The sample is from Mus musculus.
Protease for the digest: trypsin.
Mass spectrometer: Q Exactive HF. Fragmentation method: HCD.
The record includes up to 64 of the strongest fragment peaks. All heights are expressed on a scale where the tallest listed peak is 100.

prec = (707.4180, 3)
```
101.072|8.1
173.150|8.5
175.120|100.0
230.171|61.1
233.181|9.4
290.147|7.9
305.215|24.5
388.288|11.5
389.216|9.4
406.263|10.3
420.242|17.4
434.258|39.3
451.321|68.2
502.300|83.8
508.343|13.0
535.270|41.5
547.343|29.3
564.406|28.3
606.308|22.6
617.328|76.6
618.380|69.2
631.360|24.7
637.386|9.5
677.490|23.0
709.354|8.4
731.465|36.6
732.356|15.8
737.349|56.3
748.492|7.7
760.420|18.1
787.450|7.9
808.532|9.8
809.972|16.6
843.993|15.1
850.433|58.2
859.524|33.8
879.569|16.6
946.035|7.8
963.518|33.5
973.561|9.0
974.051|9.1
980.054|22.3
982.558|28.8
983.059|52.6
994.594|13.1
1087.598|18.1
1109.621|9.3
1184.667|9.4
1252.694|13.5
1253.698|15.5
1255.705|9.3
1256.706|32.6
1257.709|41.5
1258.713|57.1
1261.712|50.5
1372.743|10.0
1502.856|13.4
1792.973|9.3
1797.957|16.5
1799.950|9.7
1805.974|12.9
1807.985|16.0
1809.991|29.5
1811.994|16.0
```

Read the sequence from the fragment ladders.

Precursor record: m/z 707.4180 | charge 3+ | neutral mass 2119.232 Da.

Take water plus a proton (19.018) as the start and read the y series from the C-terminus:
y1 175.120: +156.102 = R
y2 290.147: +115.027 = D
y3 389.216: +99.069 = V
y4 502.300: +113.084 = L/I
y5 617.328: +115.028 = D
y6 732.356: +115.028 = D
y8 1261.712: +529.356 = a gap that could be K(+304.21) + P
y10 1502.856: +241.144 = a gap that could be L/I + Q
What is left from the last y ion to MH+: 617.38 = a stretch that the mass alone does not identify

b fragments, read from the N-terminus, starting with one proton (1.007):
b1 434.258: +433.251 = E with the terminal +304.21
b2 547.343: +113.085 = L/I
b3 618.380: +71.037 = A
b4 731.465: +113.085 = L/I
b5 859.524: +128.059 = Q

Result: [+304.2071]-ELALQ[529.356 Da]DDLVDR, incomplete where a mass is shown. L stands for leucine or isoleucine, which have the same mass.

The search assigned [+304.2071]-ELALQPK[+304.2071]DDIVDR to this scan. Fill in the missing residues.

Gap 529.356 -> PK[+304.2071] (529.355)
Its calculated mass is 2119.213 Da, and the precursor gives 2119.232.

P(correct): 99%
Matched peaks:
ion	m/z
imm. Q	101.072
y1	175.120
y2	290.147
intact tag	305.215
y3	389.216
a1	406.263
b1	434.258
y4	502.300
b2	547.343
y5	617.328
b3	618.380
y8++	631.360
b4	731.465
y6	732.356
int(PK[+304.2071]DD)	760.420
y11++	787.450
b9++	809.972
y12++	843.993
b5	859.524
b12++	973.561
y8	1261.712
y9-NH3	1372.743
y10	1502.856
Probable second peptide in the scan: [+304.2071]-DDAMLLK[+304.2071]/2 at m/z 707.42, with y1 451.321, b2 535.270, y2 564.406, b3 606.308, y3 677.490, b4 737.349, y4 808.532, b5 850.433, y5 879.569, b6 963.518, y6 994.594